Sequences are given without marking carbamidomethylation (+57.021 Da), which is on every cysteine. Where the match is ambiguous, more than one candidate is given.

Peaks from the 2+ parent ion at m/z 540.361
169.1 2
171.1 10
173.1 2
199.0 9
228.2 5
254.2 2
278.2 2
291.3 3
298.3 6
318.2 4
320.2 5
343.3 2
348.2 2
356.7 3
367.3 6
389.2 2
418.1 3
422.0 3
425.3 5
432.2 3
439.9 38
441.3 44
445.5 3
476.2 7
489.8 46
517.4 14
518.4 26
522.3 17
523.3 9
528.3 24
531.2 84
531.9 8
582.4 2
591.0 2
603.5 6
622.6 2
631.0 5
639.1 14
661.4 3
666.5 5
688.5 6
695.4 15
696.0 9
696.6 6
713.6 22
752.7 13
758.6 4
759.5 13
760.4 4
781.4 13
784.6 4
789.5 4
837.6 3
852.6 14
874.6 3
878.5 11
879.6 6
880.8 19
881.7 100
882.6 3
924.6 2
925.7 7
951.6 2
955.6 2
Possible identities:
1. TPPAPVLLK[+8.0142]K[+8.0142] | near certain
Elemental formula: C39[13C]12H90N8[15N]4O12
Calculated mass: 1078.7085 Da
Intensity explained: 50%
Cleavages seen: 7 of 9
Protein match: Large ribosomal subunit protein uL11 (rplK, P0A0F1)
Position in protein: 72-81
Protein's organism: Staphylococcus aureus
Measured neutral mass: 1078.707 Da
Residues the ladder does not order: P5-V6
Assignments:
- 881.7: y8
- 531.2: prec-18(2+)
- 489.8: y9(2+)
- 441.3: y8(2+)
- 713.6: y6
- 517.4: y4
- 171.1: a2
- 199.0: b2
- 925.7: b9
- 367.3: b4
- 789.5: b8
- 784.6: y7
- 882.6: y8 iso1
- 291.3: y2
- 278.2: b3-18

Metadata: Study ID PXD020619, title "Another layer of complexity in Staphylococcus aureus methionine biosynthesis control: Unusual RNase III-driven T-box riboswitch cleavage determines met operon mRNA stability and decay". The sample was sourced from Staphylococcus aureus subsp. aureus str. Newman. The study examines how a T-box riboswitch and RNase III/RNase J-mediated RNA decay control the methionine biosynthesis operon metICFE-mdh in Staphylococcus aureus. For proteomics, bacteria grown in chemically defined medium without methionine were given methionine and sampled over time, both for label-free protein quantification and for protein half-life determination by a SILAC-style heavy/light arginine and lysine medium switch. Experimental condition: strain: Newman; material: cells; medium: chemically defined medium without methionine; treatment: methionine addition after methionine deprivation; dose: 10 mM methionine. Protease: trypsin. Fragment tolerance: 0.5 m/z.